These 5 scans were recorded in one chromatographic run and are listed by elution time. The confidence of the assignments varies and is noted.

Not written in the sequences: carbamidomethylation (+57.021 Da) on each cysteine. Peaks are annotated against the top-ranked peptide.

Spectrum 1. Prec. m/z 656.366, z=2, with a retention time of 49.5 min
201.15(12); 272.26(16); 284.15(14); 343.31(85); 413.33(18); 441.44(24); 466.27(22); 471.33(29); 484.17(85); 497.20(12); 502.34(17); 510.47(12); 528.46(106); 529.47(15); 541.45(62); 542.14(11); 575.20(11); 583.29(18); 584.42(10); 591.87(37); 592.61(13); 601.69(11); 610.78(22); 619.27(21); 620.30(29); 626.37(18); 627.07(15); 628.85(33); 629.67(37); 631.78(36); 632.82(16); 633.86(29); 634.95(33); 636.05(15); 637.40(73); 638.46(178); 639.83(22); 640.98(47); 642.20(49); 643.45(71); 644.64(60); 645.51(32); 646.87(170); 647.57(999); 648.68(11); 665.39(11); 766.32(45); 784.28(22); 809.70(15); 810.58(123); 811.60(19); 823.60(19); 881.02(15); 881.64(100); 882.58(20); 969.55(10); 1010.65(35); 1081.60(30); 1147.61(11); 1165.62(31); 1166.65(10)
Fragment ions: none
Best hit: not identified

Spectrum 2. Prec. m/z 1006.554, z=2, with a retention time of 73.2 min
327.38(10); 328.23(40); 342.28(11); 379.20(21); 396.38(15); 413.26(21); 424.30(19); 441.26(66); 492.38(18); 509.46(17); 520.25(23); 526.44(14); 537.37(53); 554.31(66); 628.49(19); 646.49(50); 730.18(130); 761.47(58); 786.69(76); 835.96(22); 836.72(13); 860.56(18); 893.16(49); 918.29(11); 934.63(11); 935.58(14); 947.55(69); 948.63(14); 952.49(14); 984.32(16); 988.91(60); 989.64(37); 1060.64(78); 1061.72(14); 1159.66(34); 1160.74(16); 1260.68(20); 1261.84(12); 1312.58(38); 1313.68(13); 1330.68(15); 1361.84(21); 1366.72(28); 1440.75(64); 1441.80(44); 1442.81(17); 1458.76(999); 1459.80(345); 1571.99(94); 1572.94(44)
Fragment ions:
m/z 646.49: y5
m/z 761.47: y6
m/z 947.55: y8
m/z 1060.64: y9
m/z 1159.66: y10
m/z 1260.68: y11
m/z 1361.84: y12
m/z 1458.76: y13
m/z 730.18: y13^2
m/z 1571.99: y14
m/z 786.69: y14^2
m/z 835.96: y15^2
m/z 893.16: y16^2
m/z 441.26: b4
m/z 554.31: b5
m/z 1366.72: b13
m/z 1440.75: y13-H2O
m/z 537.37: b5-NH3
m/z 413.26: a4
m/z 948.63: y8 13C
m/z 1061.72: y9 13C
m/z 1160.74: y10 13C
m/z 1261.84: y11 13C
m/z 1459.80: y13 13C
m/z 1572.94: y14 13C
Best hit: INNVIPTTVLSVDEQNKK 0.99
Molecular formula: C87H150N24O30
Protein: rRNA biogenesis protein RRP5 (RRP5, Q05022)

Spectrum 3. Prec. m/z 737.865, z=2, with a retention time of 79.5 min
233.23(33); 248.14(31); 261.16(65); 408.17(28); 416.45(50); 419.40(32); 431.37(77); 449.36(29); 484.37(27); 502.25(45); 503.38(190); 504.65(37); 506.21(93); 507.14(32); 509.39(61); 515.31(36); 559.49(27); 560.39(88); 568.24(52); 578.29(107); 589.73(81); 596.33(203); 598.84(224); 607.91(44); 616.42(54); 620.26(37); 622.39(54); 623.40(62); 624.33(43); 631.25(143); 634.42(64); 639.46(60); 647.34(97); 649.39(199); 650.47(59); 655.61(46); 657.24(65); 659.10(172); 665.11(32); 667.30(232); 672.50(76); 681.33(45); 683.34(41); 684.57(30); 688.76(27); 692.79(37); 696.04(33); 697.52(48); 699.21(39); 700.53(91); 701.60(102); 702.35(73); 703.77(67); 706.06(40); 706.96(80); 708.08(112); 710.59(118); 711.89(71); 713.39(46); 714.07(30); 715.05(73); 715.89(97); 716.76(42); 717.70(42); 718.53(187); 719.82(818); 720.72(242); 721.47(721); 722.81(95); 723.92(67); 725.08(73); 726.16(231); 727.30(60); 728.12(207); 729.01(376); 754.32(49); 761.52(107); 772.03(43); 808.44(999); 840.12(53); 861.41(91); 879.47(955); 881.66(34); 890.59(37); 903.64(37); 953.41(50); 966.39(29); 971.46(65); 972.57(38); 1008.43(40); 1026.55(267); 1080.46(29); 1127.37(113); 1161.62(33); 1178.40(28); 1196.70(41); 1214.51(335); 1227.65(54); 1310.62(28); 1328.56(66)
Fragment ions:
m/z 248.14: y2
m/z 509.39: y4
m/z 721.47: y6
m/z 808.44: y7
m/z 879.47: y8
m/z 1026.55: y9
m/z 1127.37: y10
m/z 1214.51: y11
m/z 261.16: b2
m/z 449.36: b4
m/z 596.33: b5
m/z 667.30: b6
m/z 754.32: b7
m/z 966.39: b9
m/z 1080.46: b10
m/z 1227.65: b11
m/z 1328.56: b12
m/z 861.41: y8-H2O
m/z 1008.43: y9-H2O
m/z 598.84: y11-H2O^2
m/z 578.29: b5-H2O
m/z 649.39: b6-H2O
m/z 1310.62: b12-H2O
m/z 233.23: a2
m/z 729.01: prec-H2O^2
m/z 650.47: b6-H2O 13C
Best hit: IFSTFASPDNFTK 0.99
Molecular formula: C69H99N15O21
Protein: U3 small nucleolar RNA-associated protein 20 (UTP20, P35194)

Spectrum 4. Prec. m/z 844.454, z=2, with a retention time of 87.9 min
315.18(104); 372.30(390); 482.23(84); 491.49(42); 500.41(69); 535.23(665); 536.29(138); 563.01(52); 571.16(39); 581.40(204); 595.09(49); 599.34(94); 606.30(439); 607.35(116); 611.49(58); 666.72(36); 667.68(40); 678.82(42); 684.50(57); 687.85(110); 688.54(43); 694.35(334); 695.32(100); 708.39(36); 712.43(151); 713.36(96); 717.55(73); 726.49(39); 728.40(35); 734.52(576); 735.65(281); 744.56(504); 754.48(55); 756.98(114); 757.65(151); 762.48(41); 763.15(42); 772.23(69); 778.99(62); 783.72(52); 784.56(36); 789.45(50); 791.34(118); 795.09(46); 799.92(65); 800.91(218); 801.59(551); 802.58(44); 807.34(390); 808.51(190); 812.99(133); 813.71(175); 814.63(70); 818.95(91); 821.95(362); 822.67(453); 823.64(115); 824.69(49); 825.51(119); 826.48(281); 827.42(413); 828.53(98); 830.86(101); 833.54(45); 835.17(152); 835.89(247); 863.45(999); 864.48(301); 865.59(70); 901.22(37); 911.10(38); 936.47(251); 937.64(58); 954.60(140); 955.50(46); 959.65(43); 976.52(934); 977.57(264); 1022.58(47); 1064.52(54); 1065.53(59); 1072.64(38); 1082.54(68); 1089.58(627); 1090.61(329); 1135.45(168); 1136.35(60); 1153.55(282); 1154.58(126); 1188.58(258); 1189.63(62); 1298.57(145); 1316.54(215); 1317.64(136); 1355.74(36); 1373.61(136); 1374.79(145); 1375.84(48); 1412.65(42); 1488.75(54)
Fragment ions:
m/z 1089.58: y9
m/z 1188.58: y10
m/z 1373.61: y12
m/z 744.56: y13^2
m/z 315.18: b3
m/z 500.41: b5
m/z 599.34: b6
m/z 826.48: b8
m/z 1412.65: b13
m/z 757.65: b14^2
m/z 1072.64: y9-NH3
m/z 1355.74: y12-H2O
m/z 482.23: b5-H2O
m/z 581.40: b6-H2O
m/z 1090.61: y9 13C
m/z 1189.63: y10 13C
m/z 1374.79: y12 13C
Best hit: LSNANVVQETLKDTR 0.90
Molecular formula: C70H122N22O26
Protein: Exodeoxyribonuclease 1 (EXO1, P39875)

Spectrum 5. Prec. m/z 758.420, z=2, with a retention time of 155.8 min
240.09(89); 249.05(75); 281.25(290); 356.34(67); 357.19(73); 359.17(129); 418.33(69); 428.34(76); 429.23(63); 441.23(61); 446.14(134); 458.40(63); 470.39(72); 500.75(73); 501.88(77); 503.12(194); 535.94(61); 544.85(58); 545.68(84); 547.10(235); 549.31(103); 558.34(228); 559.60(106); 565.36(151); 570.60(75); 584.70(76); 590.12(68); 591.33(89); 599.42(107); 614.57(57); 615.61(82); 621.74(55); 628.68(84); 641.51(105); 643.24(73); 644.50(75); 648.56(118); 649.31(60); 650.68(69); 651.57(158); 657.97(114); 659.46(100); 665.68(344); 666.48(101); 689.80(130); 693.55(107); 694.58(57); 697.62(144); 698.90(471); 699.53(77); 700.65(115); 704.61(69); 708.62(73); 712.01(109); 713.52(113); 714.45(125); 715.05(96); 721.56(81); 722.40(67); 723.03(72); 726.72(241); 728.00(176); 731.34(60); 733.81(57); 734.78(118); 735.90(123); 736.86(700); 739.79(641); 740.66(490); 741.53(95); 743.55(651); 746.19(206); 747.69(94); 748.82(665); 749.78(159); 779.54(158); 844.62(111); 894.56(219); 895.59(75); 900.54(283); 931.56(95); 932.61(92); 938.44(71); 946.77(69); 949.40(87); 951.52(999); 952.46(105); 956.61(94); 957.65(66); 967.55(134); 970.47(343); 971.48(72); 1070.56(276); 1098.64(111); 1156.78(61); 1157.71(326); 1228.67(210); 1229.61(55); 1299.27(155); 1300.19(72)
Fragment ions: none
Best hit: none found

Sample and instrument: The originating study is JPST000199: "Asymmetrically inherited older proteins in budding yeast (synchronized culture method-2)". The sample analysed here came from Saccharomyces cerevisiae. Sample conditions: run type: fraction series; material: mother cells; time: one synchronized cell cycle from virgin G1 cells; fraction: 11. Protease: trypsin. Acquisition instrument: LTQ Orbitrap. MS2 resolution: low (0.5 m/z tolerance).